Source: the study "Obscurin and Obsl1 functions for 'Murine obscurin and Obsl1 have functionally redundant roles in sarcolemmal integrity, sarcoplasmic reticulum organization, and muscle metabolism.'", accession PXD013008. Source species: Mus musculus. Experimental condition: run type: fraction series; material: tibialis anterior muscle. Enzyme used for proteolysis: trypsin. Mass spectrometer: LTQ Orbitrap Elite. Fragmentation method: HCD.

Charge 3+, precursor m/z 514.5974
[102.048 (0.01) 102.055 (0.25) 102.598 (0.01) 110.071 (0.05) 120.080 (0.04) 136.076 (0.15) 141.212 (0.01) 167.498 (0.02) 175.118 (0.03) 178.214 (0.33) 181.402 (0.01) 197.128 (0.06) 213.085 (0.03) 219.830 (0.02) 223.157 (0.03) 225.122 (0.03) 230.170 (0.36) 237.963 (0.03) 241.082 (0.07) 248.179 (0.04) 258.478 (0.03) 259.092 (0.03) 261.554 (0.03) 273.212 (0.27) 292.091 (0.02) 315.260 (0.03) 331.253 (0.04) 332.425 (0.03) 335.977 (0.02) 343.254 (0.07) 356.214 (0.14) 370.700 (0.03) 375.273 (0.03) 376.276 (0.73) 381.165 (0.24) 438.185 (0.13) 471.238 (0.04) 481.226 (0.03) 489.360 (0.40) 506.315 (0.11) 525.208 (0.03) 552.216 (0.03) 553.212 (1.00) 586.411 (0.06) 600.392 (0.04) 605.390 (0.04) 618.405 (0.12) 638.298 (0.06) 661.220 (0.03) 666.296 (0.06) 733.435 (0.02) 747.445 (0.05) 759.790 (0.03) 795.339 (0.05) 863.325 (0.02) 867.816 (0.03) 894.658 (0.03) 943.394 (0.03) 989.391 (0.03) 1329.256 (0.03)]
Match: (tmt)-C(triox)GDLEEELK(tmt)
Est. probability: 90%
Chemical formula: C58[13C]8H110N12[15N]2O25S | Calculated mass: 1540.7696 Da | Order not fixed by the main ion series: none
Fragment ions:
mz,ion
102.055,imm. E
230.170,whole tag
241.082,int EE-H2O
259.092,int EE
376.276,y1
381.165,b1
438.185,b2
489.360,y2
553.212,b3
600.392,y3-H2O
618.405,y3
638.298,a4
666.296,b4
747.445,y4
795.339,b5